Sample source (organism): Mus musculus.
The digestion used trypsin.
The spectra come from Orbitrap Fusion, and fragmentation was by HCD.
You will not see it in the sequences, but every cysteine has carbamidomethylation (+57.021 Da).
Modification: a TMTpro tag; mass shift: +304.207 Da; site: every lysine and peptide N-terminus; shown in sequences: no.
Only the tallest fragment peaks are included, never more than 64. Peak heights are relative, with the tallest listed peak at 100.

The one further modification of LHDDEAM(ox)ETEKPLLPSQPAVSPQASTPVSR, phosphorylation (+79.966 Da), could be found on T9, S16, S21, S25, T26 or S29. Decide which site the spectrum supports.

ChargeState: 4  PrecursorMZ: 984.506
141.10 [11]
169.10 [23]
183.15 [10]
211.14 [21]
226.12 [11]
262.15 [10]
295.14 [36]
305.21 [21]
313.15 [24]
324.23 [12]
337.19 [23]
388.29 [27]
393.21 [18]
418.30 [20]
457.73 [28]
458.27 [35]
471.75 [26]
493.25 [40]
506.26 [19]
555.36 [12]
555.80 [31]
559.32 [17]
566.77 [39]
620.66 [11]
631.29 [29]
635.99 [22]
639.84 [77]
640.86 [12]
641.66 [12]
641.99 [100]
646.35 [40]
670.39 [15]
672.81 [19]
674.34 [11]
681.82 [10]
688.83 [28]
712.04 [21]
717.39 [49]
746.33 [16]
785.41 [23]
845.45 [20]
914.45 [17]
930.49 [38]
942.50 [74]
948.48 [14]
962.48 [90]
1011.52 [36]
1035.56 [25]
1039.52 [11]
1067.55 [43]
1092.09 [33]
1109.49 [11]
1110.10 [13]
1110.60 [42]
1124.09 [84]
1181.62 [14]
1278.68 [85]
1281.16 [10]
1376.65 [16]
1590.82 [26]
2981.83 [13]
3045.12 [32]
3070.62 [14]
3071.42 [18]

Judged by y6 at 646.35, y7 at 717.39 and y9 at 942.50, the fit is to S21 and not to S25. Placement on S21 fits y13^2+ at 688.83, y10 at 1109.49 and y13 at 1376.65; placement on S16 does not. y6 at 646.35, y7 at 717.39 and y9 at 942.50 will fit S21 but will not fit T26. So it is S21: LHDDEAM(ox)ETEKPLLPSQPAVS(ph)PQASTPVSR.

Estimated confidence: secure
Interpreted peaks:
- int. PA-CO, 141.10
- int. PA, 169.10
- int. PL-CO, 183.15
- int. PL, 211.14
- int. QP, 226.12
- y2, 262.15
- int. PSQ-H2O, 295.14
- cleaved tag, 305.21
- int. PSQ, 313.15
- int. PLL, 324.23
- b4^2+, 393.21
- b1, 418.30
- b5^2+, 457.73
- y4, 458.27
- y9^2+, 471.75
- b6^2+, 493.25
- y10-H3PO4^2+, 506.26
- b2, 555.36
- y11-H3PO4^2+, 555.80
- y5, 559.32
- b7^2+, 566.77
- b8^2+, 631.29
- y13-H3PO4^2+, 639.84
- b11^3+, 641.99
- y6, 646.35
- b3, 670.39
- b9-H2O^2+, 672.81
- b12^3+, 674.34
- b9^2+, 681.82
- y13^2+, 688.83
- b13^3+, 712.04
- y7, 717.39
- b10^2+, 746.33
- b4, 785.41
- y8, 845.45
- b5, 914.45
- y9, 942.50
- b11^2+, 962.48
- y10-H3PO4, 1011.52
- b13^2+, 1067.55
- y10, 1109.49
- y11-H3PO4, 1110.60
- b14^2+, 1124.09
- y12-H3PO4, 1181.62
- y13-H3PO4, 1278.68
- y13, 1376.65
- y16-H3PO4, 1590.82